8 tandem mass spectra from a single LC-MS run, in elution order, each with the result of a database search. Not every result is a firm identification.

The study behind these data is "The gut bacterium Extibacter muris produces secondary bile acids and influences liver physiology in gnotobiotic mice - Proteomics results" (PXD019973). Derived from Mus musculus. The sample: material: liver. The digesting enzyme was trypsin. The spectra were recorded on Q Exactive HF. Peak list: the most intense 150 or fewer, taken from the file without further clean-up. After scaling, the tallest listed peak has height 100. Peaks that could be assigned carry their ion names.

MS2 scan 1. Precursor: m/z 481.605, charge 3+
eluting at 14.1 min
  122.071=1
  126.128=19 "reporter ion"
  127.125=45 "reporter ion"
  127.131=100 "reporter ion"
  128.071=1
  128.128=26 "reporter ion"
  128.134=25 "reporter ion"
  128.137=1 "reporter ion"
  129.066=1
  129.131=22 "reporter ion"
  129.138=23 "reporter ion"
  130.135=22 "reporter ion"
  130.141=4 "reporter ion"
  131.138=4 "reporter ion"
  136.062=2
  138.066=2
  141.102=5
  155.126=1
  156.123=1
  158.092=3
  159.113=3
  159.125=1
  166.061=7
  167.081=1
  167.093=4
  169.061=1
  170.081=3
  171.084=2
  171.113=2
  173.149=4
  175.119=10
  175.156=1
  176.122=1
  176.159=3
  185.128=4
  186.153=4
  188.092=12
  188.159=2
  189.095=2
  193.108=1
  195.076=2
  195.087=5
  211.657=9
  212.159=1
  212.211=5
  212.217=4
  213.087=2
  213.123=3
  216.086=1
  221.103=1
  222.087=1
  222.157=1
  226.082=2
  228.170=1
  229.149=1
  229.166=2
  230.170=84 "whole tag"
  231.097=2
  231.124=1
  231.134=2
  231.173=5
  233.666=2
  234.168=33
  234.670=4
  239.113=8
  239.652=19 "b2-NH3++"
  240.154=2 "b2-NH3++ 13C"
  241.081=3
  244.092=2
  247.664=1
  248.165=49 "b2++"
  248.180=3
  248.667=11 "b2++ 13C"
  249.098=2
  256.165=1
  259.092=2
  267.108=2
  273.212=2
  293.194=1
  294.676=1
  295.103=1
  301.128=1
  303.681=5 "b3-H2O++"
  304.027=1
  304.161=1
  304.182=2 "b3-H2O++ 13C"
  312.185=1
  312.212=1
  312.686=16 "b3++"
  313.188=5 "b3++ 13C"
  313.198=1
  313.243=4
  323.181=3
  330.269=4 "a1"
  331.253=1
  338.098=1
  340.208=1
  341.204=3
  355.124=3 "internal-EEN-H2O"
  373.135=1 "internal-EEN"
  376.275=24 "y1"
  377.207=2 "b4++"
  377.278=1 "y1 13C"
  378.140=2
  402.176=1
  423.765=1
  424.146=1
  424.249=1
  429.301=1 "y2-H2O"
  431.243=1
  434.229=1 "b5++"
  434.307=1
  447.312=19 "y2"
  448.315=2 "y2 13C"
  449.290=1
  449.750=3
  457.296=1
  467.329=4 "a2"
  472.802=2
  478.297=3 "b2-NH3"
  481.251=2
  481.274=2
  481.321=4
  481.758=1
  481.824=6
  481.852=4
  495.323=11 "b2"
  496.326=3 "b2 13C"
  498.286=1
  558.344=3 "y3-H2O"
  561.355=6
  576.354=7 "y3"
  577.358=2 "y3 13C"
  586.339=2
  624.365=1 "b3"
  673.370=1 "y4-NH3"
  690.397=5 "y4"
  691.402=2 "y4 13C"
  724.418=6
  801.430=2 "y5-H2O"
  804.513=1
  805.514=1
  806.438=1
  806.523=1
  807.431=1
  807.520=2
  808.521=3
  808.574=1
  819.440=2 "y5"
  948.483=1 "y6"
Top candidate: [TMT6plex]-KHEENEAK[TMT6plex], about even, 60%; K[TMT6plex]HEENEAK[TMT6plex], less likely, 30%
The doubt is over which residue is modified.
Protein: Early endosome antigen 1 (Eea1, Q8BL66) | Protein's organism: Mus musculus

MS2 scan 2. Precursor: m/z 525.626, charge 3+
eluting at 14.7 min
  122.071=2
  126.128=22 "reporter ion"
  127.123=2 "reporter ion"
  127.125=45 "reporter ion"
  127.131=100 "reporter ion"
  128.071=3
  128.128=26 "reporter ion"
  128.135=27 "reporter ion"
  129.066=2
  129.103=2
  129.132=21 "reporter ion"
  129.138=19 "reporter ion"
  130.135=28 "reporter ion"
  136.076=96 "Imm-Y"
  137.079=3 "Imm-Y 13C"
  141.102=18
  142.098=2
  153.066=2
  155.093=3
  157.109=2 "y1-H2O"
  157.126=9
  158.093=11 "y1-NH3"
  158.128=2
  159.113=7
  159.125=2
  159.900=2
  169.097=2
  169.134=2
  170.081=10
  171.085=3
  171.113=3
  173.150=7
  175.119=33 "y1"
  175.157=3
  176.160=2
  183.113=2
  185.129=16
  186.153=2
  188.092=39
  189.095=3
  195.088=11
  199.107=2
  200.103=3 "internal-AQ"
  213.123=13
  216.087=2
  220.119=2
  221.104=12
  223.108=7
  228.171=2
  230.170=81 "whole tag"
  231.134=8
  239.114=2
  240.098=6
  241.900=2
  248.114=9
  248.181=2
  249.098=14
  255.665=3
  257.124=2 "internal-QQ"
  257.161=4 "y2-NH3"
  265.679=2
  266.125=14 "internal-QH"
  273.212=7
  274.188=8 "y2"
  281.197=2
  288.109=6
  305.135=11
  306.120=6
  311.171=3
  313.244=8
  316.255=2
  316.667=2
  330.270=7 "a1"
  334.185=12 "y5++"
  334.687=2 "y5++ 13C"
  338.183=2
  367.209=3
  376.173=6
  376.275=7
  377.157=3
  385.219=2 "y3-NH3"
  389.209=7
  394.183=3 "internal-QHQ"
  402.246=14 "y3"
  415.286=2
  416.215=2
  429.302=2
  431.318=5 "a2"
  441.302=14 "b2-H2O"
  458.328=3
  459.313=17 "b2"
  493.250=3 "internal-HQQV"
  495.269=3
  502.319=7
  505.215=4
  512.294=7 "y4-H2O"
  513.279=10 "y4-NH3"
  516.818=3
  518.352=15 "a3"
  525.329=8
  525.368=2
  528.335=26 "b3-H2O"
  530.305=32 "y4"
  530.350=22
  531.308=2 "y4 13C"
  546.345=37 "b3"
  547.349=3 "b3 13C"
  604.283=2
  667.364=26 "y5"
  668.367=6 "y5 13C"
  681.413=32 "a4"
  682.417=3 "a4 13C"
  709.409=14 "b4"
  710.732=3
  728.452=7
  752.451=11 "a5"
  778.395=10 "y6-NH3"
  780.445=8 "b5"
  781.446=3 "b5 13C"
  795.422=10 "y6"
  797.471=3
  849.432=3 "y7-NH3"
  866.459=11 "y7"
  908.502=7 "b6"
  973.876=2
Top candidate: K[TMT6plex]TSYAQHQQVR, almost certain, 98%

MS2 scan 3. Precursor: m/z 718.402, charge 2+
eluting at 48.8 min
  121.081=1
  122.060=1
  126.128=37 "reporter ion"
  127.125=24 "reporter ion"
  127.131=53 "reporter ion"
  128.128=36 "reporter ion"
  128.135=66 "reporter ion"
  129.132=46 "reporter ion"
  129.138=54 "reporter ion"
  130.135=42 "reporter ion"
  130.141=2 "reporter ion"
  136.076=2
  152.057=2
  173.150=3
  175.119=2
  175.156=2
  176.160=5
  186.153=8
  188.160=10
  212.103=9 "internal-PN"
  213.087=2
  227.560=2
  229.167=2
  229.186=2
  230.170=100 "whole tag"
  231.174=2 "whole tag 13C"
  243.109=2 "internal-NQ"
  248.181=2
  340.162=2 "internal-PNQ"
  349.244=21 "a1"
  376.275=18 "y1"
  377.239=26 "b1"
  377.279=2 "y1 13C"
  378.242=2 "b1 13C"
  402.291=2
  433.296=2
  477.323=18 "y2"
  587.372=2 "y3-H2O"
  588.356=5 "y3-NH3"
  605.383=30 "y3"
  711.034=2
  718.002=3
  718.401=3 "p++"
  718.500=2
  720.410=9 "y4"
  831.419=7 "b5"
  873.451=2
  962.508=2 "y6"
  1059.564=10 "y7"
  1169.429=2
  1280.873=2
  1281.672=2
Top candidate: [TMT6plex]-FPNQN[Deamidated]QTK[TMT6plex], almost certain, 99%
Protein: Cytochrome c oxidase subunit 6B1 (Cox6b1, P56391) | Protein's organism: Mus musculus

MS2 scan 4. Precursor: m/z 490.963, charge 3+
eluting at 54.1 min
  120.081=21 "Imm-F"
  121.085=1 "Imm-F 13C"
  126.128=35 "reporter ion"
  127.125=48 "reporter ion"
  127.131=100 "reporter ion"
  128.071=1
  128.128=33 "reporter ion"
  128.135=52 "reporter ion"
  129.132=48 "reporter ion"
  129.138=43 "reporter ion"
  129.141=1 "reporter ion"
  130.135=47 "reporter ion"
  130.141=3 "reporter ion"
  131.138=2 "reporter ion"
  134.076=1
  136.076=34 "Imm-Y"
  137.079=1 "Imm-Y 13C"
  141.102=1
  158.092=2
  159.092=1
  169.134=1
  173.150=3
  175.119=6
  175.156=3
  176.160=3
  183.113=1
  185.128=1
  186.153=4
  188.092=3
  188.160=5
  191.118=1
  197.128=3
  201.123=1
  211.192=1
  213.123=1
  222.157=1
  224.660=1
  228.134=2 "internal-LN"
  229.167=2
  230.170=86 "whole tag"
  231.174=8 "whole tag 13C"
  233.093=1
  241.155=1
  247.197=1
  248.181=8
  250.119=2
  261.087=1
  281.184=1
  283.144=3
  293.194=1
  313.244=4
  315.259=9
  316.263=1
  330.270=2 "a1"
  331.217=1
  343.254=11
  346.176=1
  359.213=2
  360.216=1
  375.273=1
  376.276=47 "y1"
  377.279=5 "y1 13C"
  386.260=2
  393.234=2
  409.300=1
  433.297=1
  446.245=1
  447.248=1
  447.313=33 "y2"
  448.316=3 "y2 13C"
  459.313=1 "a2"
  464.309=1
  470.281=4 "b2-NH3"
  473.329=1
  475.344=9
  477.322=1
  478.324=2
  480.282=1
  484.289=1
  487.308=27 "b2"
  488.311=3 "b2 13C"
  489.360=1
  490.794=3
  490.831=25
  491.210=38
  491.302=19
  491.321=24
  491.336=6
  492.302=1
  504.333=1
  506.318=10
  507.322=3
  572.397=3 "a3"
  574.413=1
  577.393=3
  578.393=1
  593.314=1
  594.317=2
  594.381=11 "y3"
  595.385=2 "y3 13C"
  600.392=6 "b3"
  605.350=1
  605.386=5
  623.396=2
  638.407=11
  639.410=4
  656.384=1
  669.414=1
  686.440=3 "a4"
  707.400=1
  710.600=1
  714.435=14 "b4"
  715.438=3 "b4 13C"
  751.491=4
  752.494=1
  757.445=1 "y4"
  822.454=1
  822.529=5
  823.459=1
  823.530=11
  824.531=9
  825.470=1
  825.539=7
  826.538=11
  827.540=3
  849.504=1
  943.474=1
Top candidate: K[TMT6plex]ELNYFAK[TMT6plex], highly likely, 85%; [TMT6plex]-KELNYFAK[TMT6plex], less likely, 5%
The doubt is over which residue is modified.
Protein: Phosphoglycerate kinase 1 (Pgk1, P09411) | Protein's organism: Mus musculus

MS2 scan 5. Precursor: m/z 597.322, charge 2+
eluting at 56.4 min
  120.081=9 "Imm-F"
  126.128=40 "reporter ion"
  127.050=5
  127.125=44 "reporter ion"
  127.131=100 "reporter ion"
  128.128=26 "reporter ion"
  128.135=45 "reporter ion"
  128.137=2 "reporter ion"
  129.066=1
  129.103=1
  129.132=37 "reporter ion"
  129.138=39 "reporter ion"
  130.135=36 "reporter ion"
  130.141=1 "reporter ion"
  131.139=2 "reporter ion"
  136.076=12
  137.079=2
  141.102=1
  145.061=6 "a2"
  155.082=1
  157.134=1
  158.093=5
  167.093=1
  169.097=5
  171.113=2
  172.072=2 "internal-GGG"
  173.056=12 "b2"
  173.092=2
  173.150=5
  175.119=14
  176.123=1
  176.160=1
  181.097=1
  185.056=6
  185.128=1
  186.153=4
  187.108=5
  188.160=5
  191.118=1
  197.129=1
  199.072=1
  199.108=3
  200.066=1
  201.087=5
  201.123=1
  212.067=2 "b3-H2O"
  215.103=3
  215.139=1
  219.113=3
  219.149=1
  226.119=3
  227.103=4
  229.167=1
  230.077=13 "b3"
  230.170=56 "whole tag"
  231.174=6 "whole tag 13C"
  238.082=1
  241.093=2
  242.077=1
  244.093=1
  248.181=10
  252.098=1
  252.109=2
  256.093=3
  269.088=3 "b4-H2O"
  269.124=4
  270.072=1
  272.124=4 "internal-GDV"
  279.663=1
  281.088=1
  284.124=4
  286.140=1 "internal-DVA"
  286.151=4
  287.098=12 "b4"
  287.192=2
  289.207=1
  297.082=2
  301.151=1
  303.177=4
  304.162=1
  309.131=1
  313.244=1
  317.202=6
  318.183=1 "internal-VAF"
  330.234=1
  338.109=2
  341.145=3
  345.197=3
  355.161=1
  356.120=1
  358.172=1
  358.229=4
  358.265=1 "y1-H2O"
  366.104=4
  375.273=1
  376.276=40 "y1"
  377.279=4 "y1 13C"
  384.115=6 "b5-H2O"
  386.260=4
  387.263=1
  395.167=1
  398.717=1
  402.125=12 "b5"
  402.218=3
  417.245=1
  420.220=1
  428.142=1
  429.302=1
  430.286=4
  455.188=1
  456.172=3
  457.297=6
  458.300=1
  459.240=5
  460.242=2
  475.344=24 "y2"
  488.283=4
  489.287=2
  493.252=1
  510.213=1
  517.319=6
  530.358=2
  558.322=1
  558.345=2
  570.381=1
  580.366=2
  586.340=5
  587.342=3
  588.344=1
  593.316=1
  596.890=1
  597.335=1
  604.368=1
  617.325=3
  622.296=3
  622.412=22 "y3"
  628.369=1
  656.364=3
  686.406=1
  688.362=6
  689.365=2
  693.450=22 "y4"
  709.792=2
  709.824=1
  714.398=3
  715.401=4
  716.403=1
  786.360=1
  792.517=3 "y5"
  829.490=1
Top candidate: DGGGDVAFVK[TMT6plex], almost certain, 99%

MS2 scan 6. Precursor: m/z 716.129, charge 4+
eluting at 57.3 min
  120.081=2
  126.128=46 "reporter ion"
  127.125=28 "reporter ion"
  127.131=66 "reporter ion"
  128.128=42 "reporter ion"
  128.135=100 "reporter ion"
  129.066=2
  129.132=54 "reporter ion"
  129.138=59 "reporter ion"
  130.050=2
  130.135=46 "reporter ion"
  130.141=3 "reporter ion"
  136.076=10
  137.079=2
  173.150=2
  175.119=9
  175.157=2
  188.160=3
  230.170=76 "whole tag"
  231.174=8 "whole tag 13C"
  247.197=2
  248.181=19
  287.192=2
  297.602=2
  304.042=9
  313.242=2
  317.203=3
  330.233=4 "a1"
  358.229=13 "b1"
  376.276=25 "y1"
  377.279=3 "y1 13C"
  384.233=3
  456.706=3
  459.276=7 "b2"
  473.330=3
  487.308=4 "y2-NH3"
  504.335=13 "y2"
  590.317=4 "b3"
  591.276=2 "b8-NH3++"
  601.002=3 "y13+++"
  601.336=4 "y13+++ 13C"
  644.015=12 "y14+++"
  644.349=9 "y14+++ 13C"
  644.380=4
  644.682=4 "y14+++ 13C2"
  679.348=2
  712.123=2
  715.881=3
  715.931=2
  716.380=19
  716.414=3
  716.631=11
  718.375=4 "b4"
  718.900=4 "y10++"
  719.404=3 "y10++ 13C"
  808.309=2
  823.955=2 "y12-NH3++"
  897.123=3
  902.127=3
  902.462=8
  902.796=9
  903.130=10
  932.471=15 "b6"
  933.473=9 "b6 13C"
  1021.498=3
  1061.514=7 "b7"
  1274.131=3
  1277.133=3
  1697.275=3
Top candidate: [TMT6plex]-QTMQVDEHARPQTTLEQLQK[TMT6plex] plus a sodium ion in place of a proton (+21.982 Da), site not determined, about even, 40%

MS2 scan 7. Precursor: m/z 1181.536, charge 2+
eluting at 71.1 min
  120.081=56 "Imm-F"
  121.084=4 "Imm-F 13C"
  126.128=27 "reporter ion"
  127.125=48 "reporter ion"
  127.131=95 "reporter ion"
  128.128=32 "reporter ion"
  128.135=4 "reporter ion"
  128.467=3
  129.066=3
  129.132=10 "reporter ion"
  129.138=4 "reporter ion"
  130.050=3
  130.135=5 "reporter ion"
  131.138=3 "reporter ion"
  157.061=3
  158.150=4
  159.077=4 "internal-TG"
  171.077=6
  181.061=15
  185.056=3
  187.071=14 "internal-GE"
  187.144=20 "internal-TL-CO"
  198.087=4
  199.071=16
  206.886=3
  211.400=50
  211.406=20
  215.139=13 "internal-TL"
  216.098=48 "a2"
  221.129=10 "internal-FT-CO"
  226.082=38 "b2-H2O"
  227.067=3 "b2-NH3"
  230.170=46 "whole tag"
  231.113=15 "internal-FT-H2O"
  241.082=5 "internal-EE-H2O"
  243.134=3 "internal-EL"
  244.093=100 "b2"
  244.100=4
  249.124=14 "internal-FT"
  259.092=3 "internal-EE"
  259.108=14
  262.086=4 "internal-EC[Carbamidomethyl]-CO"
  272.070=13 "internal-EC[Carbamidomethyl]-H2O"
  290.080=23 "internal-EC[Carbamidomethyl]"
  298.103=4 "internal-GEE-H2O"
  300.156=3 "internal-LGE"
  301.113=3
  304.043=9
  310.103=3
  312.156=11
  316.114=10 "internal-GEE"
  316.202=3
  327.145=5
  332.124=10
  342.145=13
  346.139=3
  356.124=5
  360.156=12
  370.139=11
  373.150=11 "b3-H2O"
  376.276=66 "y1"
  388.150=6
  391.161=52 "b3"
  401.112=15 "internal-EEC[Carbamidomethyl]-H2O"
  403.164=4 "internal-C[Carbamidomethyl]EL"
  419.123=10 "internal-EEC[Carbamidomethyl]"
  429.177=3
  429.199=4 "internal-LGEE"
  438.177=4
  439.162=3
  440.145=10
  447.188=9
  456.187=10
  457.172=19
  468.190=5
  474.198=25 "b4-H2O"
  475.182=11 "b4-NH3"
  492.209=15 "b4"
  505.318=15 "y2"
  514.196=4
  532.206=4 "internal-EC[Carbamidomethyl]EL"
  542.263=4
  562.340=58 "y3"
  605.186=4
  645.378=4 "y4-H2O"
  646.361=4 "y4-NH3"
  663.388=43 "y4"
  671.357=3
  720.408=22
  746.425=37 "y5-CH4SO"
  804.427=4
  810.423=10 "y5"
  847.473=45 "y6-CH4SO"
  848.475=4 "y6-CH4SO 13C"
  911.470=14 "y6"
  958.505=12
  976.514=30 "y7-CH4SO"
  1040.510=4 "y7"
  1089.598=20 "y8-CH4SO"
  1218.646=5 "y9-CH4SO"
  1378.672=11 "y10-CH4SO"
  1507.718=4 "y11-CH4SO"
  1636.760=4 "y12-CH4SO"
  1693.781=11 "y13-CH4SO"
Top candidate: NEFTLGEEC[Carbamidomethyl]ELETM[Oxidation]TGEK[TMT6plex], almost certain, 99%
Protein: Fatty acid-binding protein, liver (Fabp1, P12710) | Protein's organism: Mus musculus

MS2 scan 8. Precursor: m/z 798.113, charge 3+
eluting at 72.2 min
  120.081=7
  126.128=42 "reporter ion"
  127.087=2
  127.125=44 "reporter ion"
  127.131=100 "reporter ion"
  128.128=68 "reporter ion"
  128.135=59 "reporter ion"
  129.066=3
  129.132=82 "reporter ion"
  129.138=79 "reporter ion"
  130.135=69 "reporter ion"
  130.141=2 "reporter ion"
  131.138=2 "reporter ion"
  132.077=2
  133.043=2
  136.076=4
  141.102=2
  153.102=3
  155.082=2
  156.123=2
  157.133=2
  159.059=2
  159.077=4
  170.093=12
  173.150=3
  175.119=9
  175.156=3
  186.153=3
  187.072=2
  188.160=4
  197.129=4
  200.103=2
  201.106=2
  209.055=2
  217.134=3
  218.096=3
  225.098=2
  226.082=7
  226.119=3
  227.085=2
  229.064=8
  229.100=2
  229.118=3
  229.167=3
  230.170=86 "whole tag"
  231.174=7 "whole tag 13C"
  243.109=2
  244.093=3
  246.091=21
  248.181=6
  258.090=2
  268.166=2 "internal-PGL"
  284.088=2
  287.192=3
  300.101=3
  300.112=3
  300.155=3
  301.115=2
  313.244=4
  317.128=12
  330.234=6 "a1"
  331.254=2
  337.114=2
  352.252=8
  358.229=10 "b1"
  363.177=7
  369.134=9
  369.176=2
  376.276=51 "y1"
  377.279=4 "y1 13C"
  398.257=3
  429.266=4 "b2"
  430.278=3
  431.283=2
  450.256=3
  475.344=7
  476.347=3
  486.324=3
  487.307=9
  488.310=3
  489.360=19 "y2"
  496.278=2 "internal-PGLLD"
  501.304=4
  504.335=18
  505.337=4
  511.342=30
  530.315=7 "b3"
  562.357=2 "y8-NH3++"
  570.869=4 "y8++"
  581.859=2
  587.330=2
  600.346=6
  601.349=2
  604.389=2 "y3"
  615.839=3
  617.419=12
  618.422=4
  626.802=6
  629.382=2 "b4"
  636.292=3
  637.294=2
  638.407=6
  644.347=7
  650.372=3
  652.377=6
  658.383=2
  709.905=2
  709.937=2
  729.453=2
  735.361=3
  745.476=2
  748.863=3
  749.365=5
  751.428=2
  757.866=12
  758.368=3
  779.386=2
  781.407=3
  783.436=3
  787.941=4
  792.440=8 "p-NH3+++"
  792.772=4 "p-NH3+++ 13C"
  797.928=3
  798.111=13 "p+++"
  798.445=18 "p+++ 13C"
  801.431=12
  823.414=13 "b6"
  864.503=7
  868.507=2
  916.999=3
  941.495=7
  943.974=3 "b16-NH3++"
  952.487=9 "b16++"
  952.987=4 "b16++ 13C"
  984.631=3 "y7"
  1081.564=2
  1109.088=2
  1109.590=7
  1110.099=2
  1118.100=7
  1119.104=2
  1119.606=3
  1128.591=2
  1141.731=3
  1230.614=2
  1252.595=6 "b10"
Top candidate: [TMT6plex]-QATVGDVNTDRPGLLDLK[TMT6plex] + a sodium ion in place of a proton (+21.982 Da) (site open), highly likely, 90%
Protein: Acyl-CoA-binding protein (Dbi, P31786) | Protein's organism: Mus musculus